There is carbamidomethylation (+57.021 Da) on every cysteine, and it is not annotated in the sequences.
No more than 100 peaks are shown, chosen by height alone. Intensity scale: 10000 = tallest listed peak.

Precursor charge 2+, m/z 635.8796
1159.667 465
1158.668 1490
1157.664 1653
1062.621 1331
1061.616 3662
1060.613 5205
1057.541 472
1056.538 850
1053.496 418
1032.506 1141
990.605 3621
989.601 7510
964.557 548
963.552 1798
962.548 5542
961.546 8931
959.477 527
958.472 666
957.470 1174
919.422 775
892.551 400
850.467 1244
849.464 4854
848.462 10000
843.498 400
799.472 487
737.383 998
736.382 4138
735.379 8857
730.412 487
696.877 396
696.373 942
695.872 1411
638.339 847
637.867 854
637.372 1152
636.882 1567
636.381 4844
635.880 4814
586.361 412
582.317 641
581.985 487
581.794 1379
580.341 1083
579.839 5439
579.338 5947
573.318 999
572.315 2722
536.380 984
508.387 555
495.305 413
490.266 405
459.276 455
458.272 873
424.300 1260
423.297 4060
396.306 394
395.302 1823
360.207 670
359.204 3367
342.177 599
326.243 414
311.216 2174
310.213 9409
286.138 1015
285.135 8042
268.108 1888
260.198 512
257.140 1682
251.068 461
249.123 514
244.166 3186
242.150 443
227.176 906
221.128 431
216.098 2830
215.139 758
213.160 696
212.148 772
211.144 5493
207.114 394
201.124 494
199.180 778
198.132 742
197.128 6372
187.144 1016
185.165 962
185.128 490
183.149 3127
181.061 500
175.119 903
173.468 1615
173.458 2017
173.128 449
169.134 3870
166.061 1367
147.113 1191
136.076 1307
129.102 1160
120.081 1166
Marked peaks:
  175.119 y1
  359.204 y3
  458.272 y4
  572.315 y5
  735.379 y6
  848.462 y7
  961.546 y8
  1060.613 y9
  1157.664 y10
  579.338 y10++
  211.144 b2
  310.213 b3
  423.297 b4
  536.380 b5
  342.177 y3-NH3
  183.149 a2
  395.302 a4
  508.387 a5
  635.880 parent++
  169.134 PV-CO internal
  185.165 VI-CO internal
  197.128 PV internal
  199.180 IL-CO internal
  213.160 VI internal
  227.176 IL internal
  326.243 VIL internal
  490.266 LYNV internal
  586.361 PVILY internal
  136.076 Imm-Y
  198.132 PV internal isotope
  212.148 b2 isotope
  311.216 b3 isotope
  360.207 y3 isotope
  396.306 a4 isotope
  424.300 b4 isotope
  459.276 y4 isotope
  573.318 y5 isotope
  579.839 y10++ isotope
  580.341 y10++ 2nd isotope
  636.381 parent++ isotope
  636.882 parent++ 2nd isotope
  736.382 y6 isotope
  737.383 y6 2nd isotope
  849.464 y7 isotope
  850.467 y7 2nd isotope
  962.548 y8 isotope
  963.552 y8 2nd isotope
  964.557 y8 3rd isotope
  1061.616 y9 isotope
  1062.621 y9 2nd isotope
  1158.668 y10 isotope
  1159.667 y10 2nd isotope
Matches: {"LPVILYNVPSR": "medium, 65%", "LPIVLYNVPSR": "very low, 5%"}
Two adjacent residues could be the other way round.

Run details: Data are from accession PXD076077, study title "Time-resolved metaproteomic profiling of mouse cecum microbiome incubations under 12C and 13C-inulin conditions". The protease here was trypsin. Tandem mass spectra were obtained on Orbitrap Fusion by means of HCD fragmentation.